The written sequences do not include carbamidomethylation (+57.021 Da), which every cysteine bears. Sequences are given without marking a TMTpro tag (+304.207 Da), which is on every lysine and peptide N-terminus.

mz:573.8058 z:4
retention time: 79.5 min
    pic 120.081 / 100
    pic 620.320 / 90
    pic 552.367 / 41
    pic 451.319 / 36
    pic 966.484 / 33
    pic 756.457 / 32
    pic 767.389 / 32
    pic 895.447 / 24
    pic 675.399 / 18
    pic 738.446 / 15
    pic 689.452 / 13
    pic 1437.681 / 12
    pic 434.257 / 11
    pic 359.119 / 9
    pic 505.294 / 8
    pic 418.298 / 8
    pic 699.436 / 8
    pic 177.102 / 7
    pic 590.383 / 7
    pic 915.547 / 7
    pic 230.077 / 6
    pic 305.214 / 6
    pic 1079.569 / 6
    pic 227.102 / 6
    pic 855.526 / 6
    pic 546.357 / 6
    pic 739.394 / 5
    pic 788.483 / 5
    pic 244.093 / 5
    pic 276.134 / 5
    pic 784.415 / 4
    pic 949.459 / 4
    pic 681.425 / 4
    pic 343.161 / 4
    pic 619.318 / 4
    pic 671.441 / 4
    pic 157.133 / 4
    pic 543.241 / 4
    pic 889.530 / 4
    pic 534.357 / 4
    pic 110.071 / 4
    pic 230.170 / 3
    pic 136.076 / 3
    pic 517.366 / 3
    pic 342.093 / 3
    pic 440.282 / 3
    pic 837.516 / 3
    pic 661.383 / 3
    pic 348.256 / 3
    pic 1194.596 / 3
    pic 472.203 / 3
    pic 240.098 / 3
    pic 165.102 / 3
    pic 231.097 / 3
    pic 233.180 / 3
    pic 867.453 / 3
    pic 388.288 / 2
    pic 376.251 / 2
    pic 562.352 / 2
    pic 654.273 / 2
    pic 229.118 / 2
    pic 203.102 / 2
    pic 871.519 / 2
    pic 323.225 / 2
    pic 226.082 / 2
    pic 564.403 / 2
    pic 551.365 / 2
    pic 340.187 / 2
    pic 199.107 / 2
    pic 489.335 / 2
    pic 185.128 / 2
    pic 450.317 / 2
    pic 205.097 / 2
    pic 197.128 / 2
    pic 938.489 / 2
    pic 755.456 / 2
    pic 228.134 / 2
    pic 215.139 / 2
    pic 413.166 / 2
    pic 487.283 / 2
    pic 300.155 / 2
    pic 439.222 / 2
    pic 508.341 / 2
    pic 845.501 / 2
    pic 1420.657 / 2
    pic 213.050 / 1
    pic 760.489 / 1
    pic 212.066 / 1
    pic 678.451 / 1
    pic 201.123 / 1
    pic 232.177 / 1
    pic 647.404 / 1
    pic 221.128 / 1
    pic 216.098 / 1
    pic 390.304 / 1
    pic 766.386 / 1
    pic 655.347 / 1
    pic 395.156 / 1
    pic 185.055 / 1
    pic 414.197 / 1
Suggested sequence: EADFQAIDNEVGFTK, 0.99
PTMs: only the fixed ones; Molecular formula: C90[13C]14H160N20[15N]4O33; Monoisotopic mass: 2291.1931 Da; Precursor error: +0.4 ppm; Bond coverage: 13 of 14; Protein's organism: Rattus norvegicus; Measured neutral mass: 2291.194 Da; Stretches of unproven order: N9-E10
Fragment matches: y1 (451.319); y2 (552.367); y3 (699.436); y4 (756.457); y5 (855.526); b1 (434.257); b2 (505.294); b3 (620.320); b4 (767.389); b5 (895.447); b6 (966.484); b7 (1079.569); b8 (1194.596); b10 (1437.681); y2-H2O (534.357); y3-H2O (681.425); y4-H2O (738.446); y5-H2O (837.516); y9-NH3 2+ (655.347); b2-H2O (487.283); b6-NH3 (949.459); b10-NH3 (1420.657); a4 (739.394); a5 (867.453); a6 (938.489); internal AI-CO (157.133); internal GF-CO (177.102); internal AI (185.128); internal ID-CO (201.123); internal GF (205.097); internal NE-CO (216.098); internal NE-H2O (226.082); internal ID (229.118); internal DN (230.077); internal NE (244.093); internal FQ (276.134); internal AID (300.155); internal IDN (343.161); internal DNE (359.119); internal AIDN (414.197); internal IDNE (472.203); imm(F) (120.081); whole tag (305.214)

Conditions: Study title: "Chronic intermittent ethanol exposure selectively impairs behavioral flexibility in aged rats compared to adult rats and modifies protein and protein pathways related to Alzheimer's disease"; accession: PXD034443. Sample organism: Rattus norvegicus. Sample details: material: hippocampus; time: aged (70 weeks old at start); tmt mix: ethanol gavage and water gavage rats; fraction: 17. Peptides were generated by digestion with trypsin. Measured on Q Exactive HF.